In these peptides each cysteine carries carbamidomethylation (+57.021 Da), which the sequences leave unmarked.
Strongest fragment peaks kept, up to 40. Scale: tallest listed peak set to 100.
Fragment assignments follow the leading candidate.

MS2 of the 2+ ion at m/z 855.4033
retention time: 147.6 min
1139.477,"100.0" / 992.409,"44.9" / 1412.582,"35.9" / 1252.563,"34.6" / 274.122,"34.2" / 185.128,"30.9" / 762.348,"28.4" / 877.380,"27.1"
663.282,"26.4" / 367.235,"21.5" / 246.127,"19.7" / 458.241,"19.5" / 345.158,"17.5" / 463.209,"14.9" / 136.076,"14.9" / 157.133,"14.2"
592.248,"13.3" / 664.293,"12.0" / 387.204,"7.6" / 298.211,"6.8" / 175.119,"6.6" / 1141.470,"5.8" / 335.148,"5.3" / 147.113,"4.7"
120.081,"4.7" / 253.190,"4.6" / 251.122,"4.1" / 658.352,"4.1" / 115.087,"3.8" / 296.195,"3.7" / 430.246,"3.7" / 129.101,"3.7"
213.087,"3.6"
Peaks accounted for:
175.119: y1
335.148: y2
463.209: y3
592.248: y4
663.282: y5
762.348: y6
877.380: y7
992.409: y8
1139.477: y9
1252.563: y10
1412.582: y11
185.128: b2
298.211: b3
458.241: b4
157.133: a2
430.246: a4
246.127: internal-IC-CO
274.122: internal-IC
345.158: internal-AIC
387.204: internal-ICI
120.081: imm(F)
ID: IAICIFDDVAEQCR
Estimated probability: 0.99
Chemical formula: C72H116N20O24S2 | Mass error: +0.4 ppm | Backbone bonds with an ion: 12 of 13 | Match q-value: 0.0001 | Neutral mass: 1708.792 Da | Order not fixed by the main ion series: I1-A2

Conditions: Protease for the digest: trypsin. MS/MS acquired on Q Exactive.